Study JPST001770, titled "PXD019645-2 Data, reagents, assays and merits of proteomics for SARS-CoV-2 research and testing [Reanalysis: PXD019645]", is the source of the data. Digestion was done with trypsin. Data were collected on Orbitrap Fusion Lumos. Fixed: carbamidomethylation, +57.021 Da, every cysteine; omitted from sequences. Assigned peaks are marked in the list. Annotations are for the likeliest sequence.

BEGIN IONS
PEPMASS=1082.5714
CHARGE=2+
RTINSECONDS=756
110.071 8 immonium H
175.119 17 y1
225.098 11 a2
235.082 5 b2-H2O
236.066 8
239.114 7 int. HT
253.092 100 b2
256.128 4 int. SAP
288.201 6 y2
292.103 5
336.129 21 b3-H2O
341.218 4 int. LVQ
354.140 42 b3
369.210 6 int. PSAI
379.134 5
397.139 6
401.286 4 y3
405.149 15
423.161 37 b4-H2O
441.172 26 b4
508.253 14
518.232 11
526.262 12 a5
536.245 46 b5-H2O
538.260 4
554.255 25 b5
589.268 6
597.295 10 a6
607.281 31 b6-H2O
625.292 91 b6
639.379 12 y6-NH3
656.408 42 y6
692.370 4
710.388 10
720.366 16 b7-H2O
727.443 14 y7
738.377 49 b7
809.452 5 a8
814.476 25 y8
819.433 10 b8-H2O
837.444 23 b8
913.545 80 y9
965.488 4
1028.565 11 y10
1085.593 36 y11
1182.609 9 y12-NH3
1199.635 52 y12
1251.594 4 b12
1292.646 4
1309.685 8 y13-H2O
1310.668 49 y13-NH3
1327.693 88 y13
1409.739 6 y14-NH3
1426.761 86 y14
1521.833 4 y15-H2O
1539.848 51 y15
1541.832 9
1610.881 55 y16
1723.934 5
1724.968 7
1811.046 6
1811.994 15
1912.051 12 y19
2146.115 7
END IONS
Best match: DHTSLALVQNGDVSAPSAILR - 99%
Modified residues: none | Calculated mass: 2163.1284 Da | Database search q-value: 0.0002 | Observed mass: 2163.128 Da